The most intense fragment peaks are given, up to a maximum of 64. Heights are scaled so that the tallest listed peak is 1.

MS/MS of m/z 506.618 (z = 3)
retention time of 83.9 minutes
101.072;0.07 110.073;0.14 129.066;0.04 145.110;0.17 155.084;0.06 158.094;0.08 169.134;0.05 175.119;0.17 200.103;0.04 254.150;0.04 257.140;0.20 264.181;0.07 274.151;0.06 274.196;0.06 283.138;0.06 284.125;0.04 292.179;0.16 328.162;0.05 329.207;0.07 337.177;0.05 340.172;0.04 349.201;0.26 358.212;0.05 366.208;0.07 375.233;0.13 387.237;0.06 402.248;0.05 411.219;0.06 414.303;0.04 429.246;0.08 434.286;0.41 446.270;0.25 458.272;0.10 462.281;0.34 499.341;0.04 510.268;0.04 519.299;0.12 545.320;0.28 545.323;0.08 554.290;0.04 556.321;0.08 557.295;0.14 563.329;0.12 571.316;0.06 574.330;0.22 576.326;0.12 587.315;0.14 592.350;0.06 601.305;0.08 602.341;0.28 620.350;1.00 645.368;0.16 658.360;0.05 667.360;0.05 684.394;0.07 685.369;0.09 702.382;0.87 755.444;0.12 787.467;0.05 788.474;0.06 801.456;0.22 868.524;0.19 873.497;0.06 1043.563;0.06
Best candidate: (itraq4)-FGITGPVGAQATVR
Confidence in the match: very high, 99%
Close rivals: none found
Formula: C65[13C]3H112N19[15N]O19
Theoretical neutral mass: 1516.8484 Da
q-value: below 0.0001
From protein: Quinol oxidase (DN052_12950, A0A2W1K1S5)
Protein's organism: Acidithiobacillus ferrooxidans
Neutral mass: 1516.832 Da
Interpreted peaks: y1 +R = 175.119, y3 +TV = 375.233, y4 +A = 446.270, y5 +Q = 574.330, y6 +A = 645.368, y7 +G = 702.382, y8 +V = 801.456, b1 +(itraq4)-F = 292.179, b2 +G = 349.201, b3 +I = 462.281, b4 +T = 563.329, b5 +G = 620.350, b8 +PVG = 873.497, y1-NH3 = 158.094, y3-NH3 = 358.212, y4-NH3 = 429.246, y5-H2O = 556.321, y5-NH3 = 557.295, y7-NH3 = 685.369, y12-H2O 2+ = 576.326, b4-H2O = 545.320, b5-H2O = 602.341, a1 = 264.181, a3 = 434.286, int. GA = 129.066, int. AQ = 200.103, int. GPV = 254.150, int. GAQA = 328.162, imm(Q) = 101.072, cleaved tag = 145.110

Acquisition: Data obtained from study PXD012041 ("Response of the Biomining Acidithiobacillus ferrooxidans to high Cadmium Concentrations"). The sample was sourced from Acidithiobacillus ferrooxidans ATCC 53993. Conditions of this sample: strain: ATCC 53993; material: cells; itraq mix: control (114), adapted to 100 mM CdSO4 (115), 60 min shock in 75 mM CdSO4 (116). The proteins had been digested by trypsin. The instrument in this experiment was TripleTOF 5600.